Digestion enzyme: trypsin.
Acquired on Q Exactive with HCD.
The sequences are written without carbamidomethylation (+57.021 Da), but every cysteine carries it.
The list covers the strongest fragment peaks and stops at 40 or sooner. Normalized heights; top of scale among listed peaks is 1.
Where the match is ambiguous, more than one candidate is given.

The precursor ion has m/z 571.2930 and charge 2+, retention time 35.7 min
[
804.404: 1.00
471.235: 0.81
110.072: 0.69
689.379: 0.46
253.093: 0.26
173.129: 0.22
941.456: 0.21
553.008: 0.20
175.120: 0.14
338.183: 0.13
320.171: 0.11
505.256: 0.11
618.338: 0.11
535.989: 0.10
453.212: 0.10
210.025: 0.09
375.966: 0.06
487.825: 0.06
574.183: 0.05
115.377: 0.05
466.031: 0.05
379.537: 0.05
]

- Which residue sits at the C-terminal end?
  Arginine [R].

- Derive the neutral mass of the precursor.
  1140.571 Da, i.e. (m/z − 1.00728) × 2.

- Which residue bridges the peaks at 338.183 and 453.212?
  For a gap of 115.029, the match is aspartate (D), with residue mass 115.027.

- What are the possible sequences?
  SLHDALCAVR (confidence 0.99)

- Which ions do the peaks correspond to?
  immonium H 110.072
a2 173.129
y1 175.120
internal-HD 253.093
b3-H2O 320.171
b3 338.183
b4 453.212
y8++ 471.235
y4 505.256
y5 618.338
y6 689.379
y7 804.404
y8 941.456

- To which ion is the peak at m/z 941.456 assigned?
  Peak at m/z 941.456, assigned y8: the last 8 residues (HDALCAVR), charge 1+.